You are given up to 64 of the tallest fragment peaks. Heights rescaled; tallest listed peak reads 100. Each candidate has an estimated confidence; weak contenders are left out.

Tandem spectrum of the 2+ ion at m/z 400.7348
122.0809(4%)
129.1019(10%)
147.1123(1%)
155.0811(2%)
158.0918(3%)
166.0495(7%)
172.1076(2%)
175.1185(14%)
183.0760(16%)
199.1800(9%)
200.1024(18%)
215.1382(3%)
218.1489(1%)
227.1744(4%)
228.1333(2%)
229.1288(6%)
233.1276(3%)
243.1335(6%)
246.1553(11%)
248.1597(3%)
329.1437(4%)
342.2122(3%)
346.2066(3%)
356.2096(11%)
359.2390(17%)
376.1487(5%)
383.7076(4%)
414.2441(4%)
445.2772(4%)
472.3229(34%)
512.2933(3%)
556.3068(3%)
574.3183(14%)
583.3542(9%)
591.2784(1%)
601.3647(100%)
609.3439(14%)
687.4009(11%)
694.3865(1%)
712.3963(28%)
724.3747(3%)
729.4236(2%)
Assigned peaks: [(175.1185, "y1"), (246.1553, "y2"), (359.2390, "y3"), (472.3229, "y4"), (601.3647, "y5"), (729.4236, "y6"), (200.1024, "b2"), (329.1437, "b3"), (158.0918, "y1-NH3"), (229.1288, "y2-NH3"), (342.2122, "y3-NH3"), (583.3542, "y5-H2O"), (712.3963, "y6-NH3"), (356.2096, "y6-H2O++"), (183.0760, "b2-NH3"), (172.1076, "a2"), (199.1800, "internal-LL-CO"), (215.1382, "internal-EL-CO"), (227.1744, "internal-LL"), (243.1335, "internal-EL")]
First choice: AQELLAR - 99%
Mods: none
Monoisotopic mass: 799.4552 Da
Precursor mass error: -0.2 ppm
Intensity explained: 74%
From protein: Uncharacterized protein (SS50377_18679, V6LBK3)
Neutral mass: 799.455 Da
Residues whose order the peaks leave open: none
Looks chimeric with: SKPYDPLSHR, 3+, precursor 400.54. Ions: y4 512.2933, b5 591.2784, y5 609.3439, y6 724.3747

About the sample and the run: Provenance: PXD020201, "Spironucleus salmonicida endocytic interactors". The sample material stems from Spironucleus salmonicida. The study looks at the endocytic system of Giardia lamblia and related metamonads, including clathrin heavy chain (CHC) and light chain across lineages. For Spironucleus salmonicida, HA-tagged CHC interactors were identified by native (non-cross-linked) co-immunoprecipitation, with co-IPs from non-transgenic wild-type parasites as controls. Native anti-HA co-immunoprecipitation from wild-type and HA-CHC transgenic S. salmonicida trophozoites without cross-linking; SDS-PAGE, Instant blue staining, in-gel trypsin digestion; label-free LC-MS/MS on Orbitrap Fusion Lumos; Scaffold spectral-count filtering. Recorded for this sample: extract: native anti-HA co-immunoprecipitation eluate. Protease for the digest: trypsin. The experiment used Orbitrap Fusion Lumos as its mass spectrometer.